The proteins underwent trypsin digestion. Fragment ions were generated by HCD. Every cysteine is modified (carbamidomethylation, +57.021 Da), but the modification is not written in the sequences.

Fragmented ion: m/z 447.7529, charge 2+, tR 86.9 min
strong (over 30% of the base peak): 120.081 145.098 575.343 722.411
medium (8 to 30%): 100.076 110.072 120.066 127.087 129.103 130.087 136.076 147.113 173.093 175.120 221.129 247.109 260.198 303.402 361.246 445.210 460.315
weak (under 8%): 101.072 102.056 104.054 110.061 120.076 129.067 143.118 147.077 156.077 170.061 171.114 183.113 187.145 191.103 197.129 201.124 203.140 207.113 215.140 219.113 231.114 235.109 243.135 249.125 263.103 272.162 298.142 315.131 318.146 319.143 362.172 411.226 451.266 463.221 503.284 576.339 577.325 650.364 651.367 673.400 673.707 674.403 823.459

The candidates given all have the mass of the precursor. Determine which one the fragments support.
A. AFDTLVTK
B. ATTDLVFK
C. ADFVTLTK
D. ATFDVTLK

ATFDVTLK, candidate D.

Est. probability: 99%
Marked peaks:
F immonium: 120.081
y1-H2O: 129.103
y1-NH3: 130.087
a2: 145.098
y1: 147.113
b2: 173.093
int. VT-H2O: 183.113
int. TL-CO: 187.145
int. TL-H2O: 197.129
int. VT: 201.124
int. TL: 215.140
int. TF-CO: 221.129
int. TF-H2O: 231.114
int. FD-CO: 235.109
int. TF: 249.125
y2: 260.198
int. FD: 263.103
y3: 361.246
int. FDV: 362.172
y4: 460.315
int. TFDV: 463.221
y5: 575.343
y6: 722.411
y7: 823.459